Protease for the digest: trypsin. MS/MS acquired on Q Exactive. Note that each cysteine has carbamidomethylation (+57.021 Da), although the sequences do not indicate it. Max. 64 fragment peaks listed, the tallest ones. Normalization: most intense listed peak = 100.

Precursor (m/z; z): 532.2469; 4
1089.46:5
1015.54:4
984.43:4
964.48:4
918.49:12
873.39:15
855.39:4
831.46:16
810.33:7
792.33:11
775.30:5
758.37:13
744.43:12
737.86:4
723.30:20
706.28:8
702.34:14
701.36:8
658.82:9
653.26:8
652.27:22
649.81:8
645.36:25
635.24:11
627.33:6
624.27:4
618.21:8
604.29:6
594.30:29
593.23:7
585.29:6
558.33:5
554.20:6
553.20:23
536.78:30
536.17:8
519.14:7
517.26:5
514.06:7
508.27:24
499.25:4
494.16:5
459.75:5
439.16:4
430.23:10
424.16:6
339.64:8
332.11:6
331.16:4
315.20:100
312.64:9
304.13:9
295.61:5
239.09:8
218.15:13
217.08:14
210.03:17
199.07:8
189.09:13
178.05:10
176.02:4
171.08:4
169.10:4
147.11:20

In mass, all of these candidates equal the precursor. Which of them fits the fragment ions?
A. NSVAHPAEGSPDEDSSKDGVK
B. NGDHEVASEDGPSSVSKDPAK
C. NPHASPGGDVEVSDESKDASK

B, i.e. NGDHEVASEDGPSSVSKDPAK. Matching b and y ions: 1 for A, 22 for B and 4 for C.

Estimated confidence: confident
Marked peaks: 315.20 -> y3, 536.78 -> y11 2+, 594.30 -> y12 2+, 645.36 -> y6, 508.27 -> y10 2+, 553.20 -> b5, 652.27 -> b6, 723.30 -> b7, 147.11 -> y1, 831.46 -> y8, 702.34 -> y14 2+, 217.08 -> internal-SE, 189.09 -> internal-SE-CO, 218.15 -> y2, 918.49 -> y9, 744.43 -> y7, 635.24 -> b6-NH3, 792.33 -> b8-H2O, 430.23 -> y4, 658.82 -> y13 2+, 649.81 -> y13-H2O 2+, 536.17 -> b5-NH3, 199.07 -> internal-SE-H2O, 706.28 -> b7-NH3, 810.33 -> b8, 424.16 -> b4, 332.11 -> internal-SED, 585.29 -> y12-H2O 2+, 459.75 -> y9 2+, 558.33 -> y5, 624.27 -> a6, 331.16 -> internal-SKD, 737.86 -> y15 2+, 169.10 -> internal-PA, 439.16 -> internal-GDHE, 1015.54 -> y10